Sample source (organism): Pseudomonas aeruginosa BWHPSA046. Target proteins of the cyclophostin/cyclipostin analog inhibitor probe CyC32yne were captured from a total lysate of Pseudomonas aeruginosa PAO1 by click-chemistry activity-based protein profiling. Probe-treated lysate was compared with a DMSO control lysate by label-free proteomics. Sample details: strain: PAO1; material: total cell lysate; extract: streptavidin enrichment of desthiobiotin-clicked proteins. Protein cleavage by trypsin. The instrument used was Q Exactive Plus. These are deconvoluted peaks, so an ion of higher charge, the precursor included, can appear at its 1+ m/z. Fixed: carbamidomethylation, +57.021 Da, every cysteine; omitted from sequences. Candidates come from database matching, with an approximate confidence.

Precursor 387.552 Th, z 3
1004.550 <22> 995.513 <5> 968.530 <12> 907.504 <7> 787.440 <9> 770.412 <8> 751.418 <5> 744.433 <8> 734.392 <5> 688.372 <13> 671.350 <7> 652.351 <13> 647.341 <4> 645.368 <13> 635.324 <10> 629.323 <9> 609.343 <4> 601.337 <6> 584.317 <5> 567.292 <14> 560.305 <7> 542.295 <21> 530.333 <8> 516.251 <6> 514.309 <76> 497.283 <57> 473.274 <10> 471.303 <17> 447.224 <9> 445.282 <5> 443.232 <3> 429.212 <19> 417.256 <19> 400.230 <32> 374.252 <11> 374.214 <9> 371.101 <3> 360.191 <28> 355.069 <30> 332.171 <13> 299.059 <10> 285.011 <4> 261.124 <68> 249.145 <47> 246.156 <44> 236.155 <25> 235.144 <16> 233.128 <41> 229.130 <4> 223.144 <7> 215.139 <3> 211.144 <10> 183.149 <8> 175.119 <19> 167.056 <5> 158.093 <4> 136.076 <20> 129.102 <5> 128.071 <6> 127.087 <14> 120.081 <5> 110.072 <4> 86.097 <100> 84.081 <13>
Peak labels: 86.097 [imm L/I], 136.076 [imm Y], 158.093 [y1-NH3], 175.119 [y1], 183.149 [a2], 211.144 [b2], 229.130 [y2-NH3], 233.128 [int(PY-CO)], 246.156 [y2], 249.145 [y4-NH3++], 261.124 [int(PY)], 360.191 [int(PYV)], 400.230 [y3-NH3], 417.256 [y3], 445.282 [a4], 447.224 [int(PYVS)], 473.274 [b4], 497.283 [y4-NH3], 514.309 [y4], 542.295 [b5-H2O], 560.305 [b5], 584.317 [y5-NH3], 601.337 [y5], 629.323 [b6-H2O], 647.341 [b6], 671.350 [y6-NH3], 688.372 [y6], 770.412 [y7-NH3], 787.440 [y7]
Possible sequences:
1. IPYVSSPK[+43.0058]AR	0.90
PTMs: carbamylation on K8
Intensity explained: 66%
Bond coverage: 8 of 9
Source protein: Glutamine synthetase (glnA, Q9HU65)
Measured neutral mass: 1159.634 Da